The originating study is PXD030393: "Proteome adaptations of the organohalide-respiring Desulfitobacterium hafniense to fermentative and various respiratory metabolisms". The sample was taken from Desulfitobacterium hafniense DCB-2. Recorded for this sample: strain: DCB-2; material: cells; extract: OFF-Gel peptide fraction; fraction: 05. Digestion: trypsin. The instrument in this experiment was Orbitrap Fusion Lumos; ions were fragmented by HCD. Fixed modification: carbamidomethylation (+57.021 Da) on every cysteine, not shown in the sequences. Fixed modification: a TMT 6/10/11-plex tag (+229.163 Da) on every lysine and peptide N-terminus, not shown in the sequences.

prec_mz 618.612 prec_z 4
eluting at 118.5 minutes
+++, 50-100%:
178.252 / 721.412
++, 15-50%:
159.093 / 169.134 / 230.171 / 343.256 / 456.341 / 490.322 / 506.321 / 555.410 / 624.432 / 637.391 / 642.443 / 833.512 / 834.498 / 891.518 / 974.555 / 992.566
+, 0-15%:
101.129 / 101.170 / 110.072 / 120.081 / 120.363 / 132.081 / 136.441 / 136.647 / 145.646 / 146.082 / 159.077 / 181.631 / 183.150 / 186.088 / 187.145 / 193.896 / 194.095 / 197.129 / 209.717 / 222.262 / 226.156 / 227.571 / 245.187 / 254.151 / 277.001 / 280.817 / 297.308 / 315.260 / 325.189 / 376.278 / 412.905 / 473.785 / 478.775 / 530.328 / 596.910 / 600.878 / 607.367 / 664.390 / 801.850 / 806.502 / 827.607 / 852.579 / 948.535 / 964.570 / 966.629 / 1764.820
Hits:
1. IIVSPINADTWQAPVFNK: confident
Mods: only the fixed ones | Formula: C110[13C]8H185N25[15N]2O30 | Bonds covered: 10 of 17 | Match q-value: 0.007 | Protein: Uracil-xanthine permease (Dhaf_3856, B8FS84) | Order taken from the database: P5-I6, A8-A13, P14-V15
Assigned peaks:
* 120.081 = immonium F
* 159.093 = immonium W
* 230.171 = tag ion
* 315.260 = a1
* 325.189 = internal PIN
* 343.256 = b1
* 376.278 = y1
* 456.341 = b2
* 490.322 = y2
* 555.410 = b3
* 624.432 = b4-H2O
* 637.391 = y3
* 642.443 = b4
* 833.512 = y5
* 852.579 = b6
* 966.629 = b7